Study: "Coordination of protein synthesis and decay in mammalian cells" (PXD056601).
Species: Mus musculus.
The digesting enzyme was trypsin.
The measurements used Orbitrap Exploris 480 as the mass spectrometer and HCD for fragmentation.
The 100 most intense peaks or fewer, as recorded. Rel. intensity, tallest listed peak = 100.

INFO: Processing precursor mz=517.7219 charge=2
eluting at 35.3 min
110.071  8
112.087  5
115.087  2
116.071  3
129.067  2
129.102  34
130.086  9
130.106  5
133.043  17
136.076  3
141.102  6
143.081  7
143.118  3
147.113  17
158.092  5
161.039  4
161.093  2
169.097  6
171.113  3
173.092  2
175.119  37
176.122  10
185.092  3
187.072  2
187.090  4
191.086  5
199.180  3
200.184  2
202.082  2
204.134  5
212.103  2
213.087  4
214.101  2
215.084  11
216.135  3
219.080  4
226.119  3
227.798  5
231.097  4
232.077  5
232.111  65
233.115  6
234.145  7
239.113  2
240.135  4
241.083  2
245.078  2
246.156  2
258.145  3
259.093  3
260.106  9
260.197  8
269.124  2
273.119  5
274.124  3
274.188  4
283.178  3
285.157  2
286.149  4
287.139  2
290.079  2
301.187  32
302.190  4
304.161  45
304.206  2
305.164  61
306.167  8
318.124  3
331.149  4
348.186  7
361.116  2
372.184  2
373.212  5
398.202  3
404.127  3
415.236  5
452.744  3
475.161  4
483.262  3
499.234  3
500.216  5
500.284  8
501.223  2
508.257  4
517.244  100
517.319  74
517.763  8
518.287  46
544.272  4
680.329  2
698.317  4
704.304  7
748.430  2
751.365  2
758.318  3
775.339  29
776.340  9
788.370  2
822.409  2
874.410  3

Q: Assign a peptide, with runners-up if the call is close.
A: C(+57.02)VAC(+57.02)ENPGK
Probability: 0.99

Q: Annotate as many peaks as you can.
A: 232.111 is a2 | 129.102 is y1-H2O | 301.187 is y3 | 775.339 is y7 | 147.113 is y1 | 133.043 is a1 | 260.106 is b2 | 776.340 is y7 iso1 | 130.086 is y1-NH3 | 704.304 is y6 | 233.115 is a2 iso1 | 204.134 is y2 | 130.106 is y1-H2O iso1 | 302.190 is y3 iso1 | 544.272 is y5 | 475.161 is internal AC(+57.02)EN | 398.202 is y4-NH3 | 404.127 is internal C(+57.02)EN | 758.318 is y7-NH3 | 874.410 is y8 | 283.178 is y3-H2O | 269.124 is internal NPG | 361.116 is internal AC(+57.02)E

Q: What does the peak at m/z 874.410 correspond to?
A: The ion at m/z 874.410 is y8, corresponding to the last 8 residues (VACENPGK), charge 1+.

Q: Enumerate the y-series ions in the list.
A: y1, y2, y3, y5, y6, y7 and y8.

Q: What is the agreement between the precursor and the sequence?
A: The mass error is -2.8 ppm, as the calculated m/z is 517.7233.